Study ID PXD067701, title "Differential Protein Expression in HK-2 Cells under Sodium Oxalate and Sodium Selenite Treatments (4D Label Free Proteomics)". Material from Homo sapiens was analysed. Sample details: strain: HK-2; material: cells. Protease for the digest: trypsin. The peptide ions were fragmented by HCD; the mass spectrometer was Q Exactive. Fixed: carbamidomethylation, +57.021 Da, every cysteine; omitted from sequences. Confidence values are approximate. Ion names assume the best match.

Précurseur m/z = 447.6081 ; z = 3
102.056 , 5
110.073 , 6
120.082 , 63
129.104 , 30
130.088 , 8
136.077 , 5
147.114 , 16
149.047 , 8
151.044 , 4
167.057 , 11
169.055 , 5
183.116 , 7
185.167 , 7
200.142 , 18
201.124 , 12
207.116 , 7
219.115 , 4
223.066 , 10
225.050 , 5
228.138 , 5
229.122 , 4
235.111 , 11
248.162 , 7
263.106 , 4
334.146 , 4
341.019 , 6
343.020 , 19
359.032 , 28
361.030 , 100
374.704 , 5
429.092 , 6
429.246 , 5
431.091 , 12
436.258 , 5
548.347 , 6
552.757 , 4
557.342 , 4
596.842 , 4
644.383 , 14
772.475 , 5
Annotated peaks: 147.114 (y1 +K); 248.162 (y2 +T); 644.383 (y5 +PWI); 772.475 (y6 +K); 557.342 (y9^2 +EVI); 228.138 (b2 +NL); 129.104 (y1-18); 130.088 (y1-17); 200.142 (a2); 102.056 (immonium E)
Interpretation: NLEVIKPWITK
How sure: 85%
Alternative assignments: other 15%
Calculated mass: 1339.7864 Da
Mass error: +12.0 ppm
Matched intensity: 23%
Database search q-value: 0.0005
Source protein: Serine/arginine repetitive matrix protein 1 (SRRM1, Q8IYB3)
Residues: 44-54
Species: Homo sapiens
Termini: one end was not made by the enzyme
Order not shown by the fragments: N1-L2, E3-I5, P7-I9